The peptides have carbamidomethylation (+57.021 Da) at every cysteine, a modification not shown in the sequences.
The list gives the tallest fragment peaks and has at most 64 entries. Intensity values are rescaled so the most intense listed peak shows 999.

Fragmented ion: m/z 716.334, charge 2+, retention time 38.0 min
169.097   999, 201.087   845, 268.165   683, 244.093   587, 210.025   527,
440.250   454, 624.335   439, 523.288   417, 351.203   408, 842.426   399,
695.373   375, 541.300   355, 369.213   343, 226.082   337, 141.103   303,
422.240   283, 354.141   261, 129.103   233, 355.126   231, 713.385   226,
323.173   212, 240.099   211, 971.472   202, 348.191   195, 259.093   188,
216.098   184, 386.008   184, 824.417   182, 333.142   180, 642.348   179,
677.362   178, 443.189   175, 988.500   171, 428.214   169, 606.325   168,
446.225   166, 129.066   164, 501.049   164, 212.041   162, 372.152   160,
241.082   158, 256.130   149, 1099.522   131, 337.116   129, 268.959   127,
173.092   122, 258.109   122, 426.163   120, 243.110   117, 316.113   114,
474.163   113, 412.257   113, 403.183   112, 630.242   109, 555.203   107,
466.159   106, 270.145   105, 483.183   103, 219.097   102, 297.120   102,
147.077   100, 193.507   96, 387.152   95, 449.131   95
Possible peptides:
  PAVTATTAEEQNEA (confidence 0.99)
PTMs: none; Elemental formula: C58H94N16O26; Calculated mass: 1430.6525 Da; Matched intensity: 70%; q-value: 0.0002; From protein: Mediator of RNA polymerase II transcription subunit 15 isoform X1 (LOC113502404, A0A7E5WGE0); Location: 2-15; Organism: Trichoplusia ni; Observed mass: 1430.653 Da; Residues the ladder does not order: P1-A2, E13-A14
Interpreted peaks:
169.097   999 <b2>, 201.087   845 <y2-H2O>, 268.165   683 <b3>, 244.093   587 <int. NE>, 210.025   527 <?>,
440.250   454 <b5>, 624.335   439 <b7-H2O>, 523.288   417 <b6-H2O>, 351.203   408 <b4-H2O>, 842.426   399 <b9>,
695.373   375 <b8-H2O>, 541.300   355 <b6>, 369.213   343 <b4>, 226.082   337 <int. NE-H2O>, 141.103   303 <a2>,
422.240   283 <b5-H2O>, 354.141   261 <int. EQN-H2O>, 129.103   233 <?>, 355.126   231 <?>, 713.385   226 <b8>,
323.173   212 <?>, 240.099   211 <int. EQ-H2O>, 971.472   202 <b10>, 348.191   195 <?>, 259.093   188 <int. EE>,
216.098   184 <int. NE-CO>, 386.008   184 <?>, 824.417   182 <b9-H2O>, 333.142   180 <y3>, 642.348   179 <b7>,
677.362   178 <?>, 443.189   175 <y4-H2O>, 988.500   171 <?>, 428.214   169 <?>, 606.325   168 <?>,
446.225   166 <?>, 129.066   164 <?>, 501.049   164 <?>, 212.041   162 <?>, 372.152   160 <int. EQN>,
241.082   158 <int. EE-H2O>, 256.130   149 <?>, 1099.522   131 <b11>, 337.116   129 <?>, 268.959   127 <?>,
173.092   122 <int. TA>, 258.109   122 <int. EQ>, 426.163   120 <?>, 243.110   117 <int. QN>, 316.113   114 <y3-NH3>,
474.163   113 <?>, 412.257   113 <a5>, 403.183   112 <int. TTAE>, 630.242   109 <?>, 555.203   107 <?>,
466.159   106 <?>, 270.145   105 <?>, 483.183   103 <?>, 219.097   102 <y2>, 297.120   102 <?>,
147.077   100 <?>, 193.507   96 <?>, 387.152   95 <int. EEQ>, 449.131   95 <?>

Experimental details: Sample source (organism): Trichoplusia ni. Complexes overexpressed in High Five cells, purified by HisTrap and size-exclusion chromatography; in-solution urea denaturation, DTT/IAA, digestion with trypsin, LysC or AspN (semi-specific N-terminal search); Orbitrap Exploris 480. Experimental condition: strain: High Five cells; material: purified recombinant human UBR4/KCMF1/CALM1 complex with copurified insect proteins; extract: HisTrap affinity and size-exclusion purification. Proteolysis: Asp-N. For these measurements the instrument was Orbitrap Exploris 480 and fragmentation was done by HCD.